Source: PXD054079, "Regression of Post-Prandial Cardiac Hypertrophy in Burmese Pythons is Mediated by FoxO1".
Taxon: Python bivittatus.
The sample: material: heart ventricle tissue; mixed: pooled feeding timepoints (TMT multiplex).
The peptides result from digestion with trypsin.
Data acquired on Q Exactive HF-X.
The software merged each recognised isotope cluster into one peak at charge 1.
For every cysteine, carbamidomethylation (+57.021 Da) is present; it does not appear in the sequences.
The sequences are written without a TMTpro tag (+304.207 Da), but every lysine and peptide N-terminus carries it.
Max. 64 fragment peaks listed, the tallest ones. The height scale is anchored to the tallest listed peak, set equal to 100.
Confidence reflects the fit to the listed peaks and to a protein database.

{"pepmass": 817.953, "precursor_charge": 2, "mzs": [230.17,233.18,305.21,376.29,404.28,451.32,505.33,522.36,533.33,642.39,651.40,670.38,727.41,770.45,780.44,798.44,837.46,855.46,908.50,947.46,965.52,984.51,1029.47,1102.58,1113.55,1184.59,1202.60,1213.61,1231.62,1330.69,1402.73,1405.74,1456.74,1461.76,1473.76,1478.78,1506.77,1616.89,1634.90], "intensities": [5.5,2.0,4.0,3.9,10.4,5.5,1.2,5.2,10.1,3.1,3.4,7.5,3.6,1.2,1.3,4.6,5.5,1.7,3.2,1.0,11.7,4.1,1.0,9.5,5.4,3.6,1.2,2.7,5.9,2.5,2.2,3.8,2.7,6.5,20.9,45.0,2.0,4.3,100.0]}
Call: VEHGAGEEAK (almost certain, 99%)
Chemical formula: C58[13C]14H117N15[15N]4O23
Calculated monoisotopic mass: 1633.8921 Da
Share of listed intensity explained: 68%
Protein match: NAD(P) transhydrogenase, mitochondrial (LOC103052898, A0A9F2NHG5)
Protein positions: 87-96
Organism: Python bivittatus
Order not fixed by the main ion series: none
Peaks accounted for: 1634.90: prec; 965.52: y7; 404.28: b1; 533.33: b2; 1102.58: y8; 670.38: b3; 1231.62: y9; 451.32: y1; 837.46: y5; 1113.55: b8; 522.36: y2; 798.44: b5; 984.51: b7; 305.21: cleaved tag; 376.29: a1; 1184.59: b9; 727.41: b4; 651.40: y3; 908.50: y6; 642.39: a3; 1213.61: y9-18; 855.46: b6; 780.44: y4; 505.33: a2; 770.45: a5